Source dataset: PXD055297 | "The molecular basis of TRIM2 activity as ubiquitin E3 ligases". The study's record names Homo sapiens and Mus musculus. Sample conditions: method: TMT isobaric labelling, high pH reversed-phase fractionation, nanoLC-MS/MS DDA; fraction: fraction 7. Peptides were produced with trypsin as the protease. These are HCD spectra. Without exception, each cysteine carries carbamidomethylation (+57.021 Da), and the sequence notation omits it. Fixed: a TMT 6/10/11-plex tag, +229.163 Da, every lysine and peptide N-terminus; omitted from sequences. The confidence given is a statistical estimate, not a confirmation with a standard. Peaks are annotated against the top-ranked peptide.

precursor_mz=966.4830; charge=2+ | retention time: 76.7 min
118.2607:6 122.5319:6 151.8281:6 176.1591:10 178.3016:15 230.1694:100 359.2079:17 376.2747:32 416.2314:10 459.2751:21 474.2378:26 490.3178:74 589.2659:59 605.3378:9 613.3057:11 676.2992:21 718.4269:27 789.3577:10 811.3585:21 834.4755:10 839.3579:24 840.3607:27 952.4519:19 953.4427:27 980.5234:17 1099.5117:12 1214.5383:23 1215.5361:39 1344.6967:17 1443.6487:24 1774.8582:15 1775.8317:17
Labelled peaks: 230.1694 -> tag ion; 359.2079 -> b1+; 376.2747 -> y1+; 474.2378 -> b2+; 490.3178 -> y2+; 589.2659 -> b3+; 605.3378 -> y3+; 676.2992 -> b4+; 718.4269 -> y4+; 839.3579 -> b5+; 952.4519 -> b6+; 980.5234 -> y6+; 1099.5117 -> b7+; 1214.5383 -> b8+
Match: EDDSYLFDLDNK 99%
Mods: only the fixed ones
Molecular formula: C80[13C]8H132N16[15N]2O30
Mass error: -2.7 ppm
Explained intensity: 61%
Bonds covered: 11 of 11
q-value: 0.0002
Measured neutral mass: 1930.951 Da